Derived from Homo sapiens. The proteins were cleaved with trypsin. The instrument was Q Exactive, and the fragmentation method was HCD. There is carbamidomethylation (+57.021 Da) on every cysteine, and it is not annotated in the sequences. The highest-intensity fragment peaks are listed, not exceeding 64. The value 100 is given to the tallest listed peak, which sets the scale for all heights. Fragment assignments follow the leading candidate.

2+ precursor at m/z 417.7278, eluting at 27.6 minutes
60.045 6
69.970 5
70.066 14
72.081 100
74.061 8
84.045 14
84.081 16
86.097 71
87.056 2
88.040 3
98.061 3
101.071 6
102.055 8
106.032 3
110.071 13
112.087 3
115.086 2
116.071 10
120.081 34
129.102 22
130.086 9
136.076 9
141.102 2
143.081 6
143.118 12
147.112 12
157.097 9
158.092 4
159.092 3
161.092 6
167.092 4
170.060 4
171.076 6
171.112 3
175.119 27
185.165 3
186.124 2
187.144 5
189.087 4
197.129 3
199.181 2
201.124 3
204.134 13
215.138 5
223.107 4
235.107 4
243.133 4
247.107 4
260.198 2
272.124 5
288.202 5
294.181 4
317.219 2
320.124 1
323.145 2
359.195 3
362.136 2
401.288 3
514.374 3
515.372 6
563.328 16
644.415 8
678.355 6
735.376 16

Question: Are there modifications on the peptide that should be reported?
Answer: Negative.

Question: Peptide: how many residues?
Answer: Residues: 8.

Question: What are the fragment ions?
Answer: 72.081 = imm(V) | 86.097 = imm(L/I) | 120.081 = imm(F) | 175.119 = y1 | 129.102 = a2 | 563.328 = y5 | 735.376 = y7 | 143.118 = int(GL-CO) | 157.097 = b2 | 678.355 = y6 | 272.124 = b3 | 158.092 = y1-NH3 | 112.087 = imm(R-NH3) | 171.112 = int(GL) | 88.040 = imm(D) | 320.124 = int(GDF)

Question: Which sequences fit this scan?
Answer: VGDFGLAR - 95%

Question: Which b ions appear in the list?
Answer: b2 and b3.